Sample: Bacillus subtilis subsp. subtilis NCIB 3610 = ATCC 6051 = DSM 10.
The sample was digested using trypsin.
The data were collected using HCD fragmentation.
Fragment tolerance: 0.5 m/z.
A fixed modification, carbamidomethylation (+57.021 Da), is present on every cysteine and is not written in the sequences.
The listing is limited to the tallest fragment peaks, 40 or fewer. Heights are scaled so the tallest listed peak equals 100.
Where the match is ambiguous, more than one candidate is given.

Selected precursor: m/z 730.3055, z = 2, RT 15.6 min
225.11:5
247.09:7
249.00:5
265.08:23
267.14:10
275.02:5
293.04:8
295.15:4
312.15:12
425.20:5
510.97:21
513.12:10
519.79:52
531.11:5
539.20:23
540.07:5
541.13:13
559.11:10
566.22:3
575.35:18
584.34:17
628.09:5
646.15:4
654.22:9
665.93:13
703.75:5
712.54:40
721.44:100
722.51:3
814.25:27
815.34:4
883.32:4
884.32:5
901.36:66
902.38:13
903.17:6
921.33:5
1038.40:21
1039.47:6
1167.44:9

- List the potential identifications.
  1. EYEHSCDNLHR (confidence 99%)

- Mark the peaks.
  265.08 a2, 275.02 b2-H2O, 293.04 b2, 295.15 y2-NH3, 312.15 y2, 425.20 y3, 519.79 y8++, 531.11 a4, 539.20 y4, 540.07 y4 isotope, 541.13 b4-H2O, 559.11 b4, 575.35 y9-H2O++, 584.34 y9++, 628.09 b5-H2O, 646.15 b5, 654.22 y5, 665.93 y10++, 721.44 prec-H2O++, 814.25 y6, 815.34 y6 isotope, 883.32 y7-H2O, 884.32 y7-NH3, 901.36 y7, 902.38 y7 isotope, 921.33 b7, 1038.40 y8, 1039.47 y8 isotope, 1167.44 y9